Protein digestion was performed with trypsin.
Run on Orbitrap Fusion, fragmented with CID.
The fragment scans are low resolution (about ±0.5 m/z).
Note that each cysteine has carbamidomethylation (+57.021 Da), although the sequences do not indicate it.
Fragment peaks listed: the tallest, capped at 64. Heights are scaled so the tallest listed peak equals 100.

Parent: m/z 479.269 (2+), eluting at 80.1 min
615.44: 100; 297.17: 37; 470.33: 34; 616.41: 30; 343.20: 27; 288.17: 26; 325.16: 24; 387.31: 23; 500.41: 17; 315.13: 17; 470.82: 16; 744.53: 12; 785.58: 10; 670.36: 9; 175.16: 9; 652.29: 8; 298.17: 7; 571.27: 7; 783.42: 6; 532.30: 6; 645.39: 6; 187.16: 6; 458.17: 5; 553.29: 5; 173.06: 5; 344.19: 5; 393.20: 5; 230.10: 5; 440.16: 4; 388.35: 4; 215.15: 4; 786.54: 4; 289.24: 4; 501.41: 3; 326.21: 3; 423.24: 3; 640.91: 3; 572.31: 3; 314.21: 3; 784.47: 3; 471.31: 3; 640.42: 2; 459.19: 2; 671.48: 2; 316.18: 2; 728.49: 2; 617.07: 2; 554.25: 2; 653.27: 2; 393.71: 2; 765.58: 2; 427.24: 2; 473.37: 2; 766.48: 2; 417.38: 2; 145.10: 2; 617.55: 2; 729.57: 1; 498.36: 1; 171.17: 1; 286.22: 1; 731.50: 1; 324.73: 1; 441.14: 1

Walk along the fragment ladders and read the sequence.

Precursor neutral mass is 956.523 Da (m/z 479.269, charge state 2+).

y series, C-terminal end first, starting from the mass of water plus a proton (19.018):
y1 175.16: +156.14 = R
y2 288.17: +113.01 = L/I
y3 387.31: +99.14 = V
y4 500.41: +113.10 = L/I
y5 615.44: +115.03 = D
y6 728.49: +113.05 = L/I
y7 785.58: +57.09 = G
Difference between MH+ and the last y ion: 171.95 = possibly A + T, or D + G (order not shown)

b series, N-terminal residue first, counted from a proton (1.007):
b2 173.06: +172.05 = possibly A + T, or D + G (order not shown)
b3 230.10: +57.04 = G
b4 343.20: +113.10 = L/I
b5 458.17: +114.97 = D
b6 571.27: +113.10 = L/I
b7 670.36: +99.09 = V
b8 783.42: +113.06 = L/I
The gap from the last b ion to the whole peptide (MH+, less water) is 156.10, which corresponds to R

Partial sequence: [gap 172.05]GLDLVLR. Each L may be isoleucine.

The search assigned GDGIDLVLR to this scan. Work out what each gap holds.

GD accounts for the 172.05 gap (calc. 172.048).
Its calculated mass is 956.529 Da, and the precursor gives 956.523.

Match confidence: 99%
Explained peaks: y5 615.44 | prec-H2O^2 470.33 | y5 13C 616.41 | b4 343.20 | y2 288.17 | b4-H2O 325.16 | y3 387.31 | y4 500.41 | a4 315.13 | y7 785.58 | b7 670.36 | y1 175.16 | b7-H2O 652.29 | b6 571.27 | b8 783.42 | b5 458.17 | b6-H2O 553.29 | b2 173.06 | b3 230.10 | b5-H2O 440.16 | y3 13C 388.35 | y7 13C 786.54 | y4 13C 501.41 | b6 13C 572.31 | b8 13C 784.47 | b7 13C 671.48 | y6 728.49 | b6-H2O 13C 554.25 | b7-H2O 13C 653.27 | b5-H2O 13C 441.14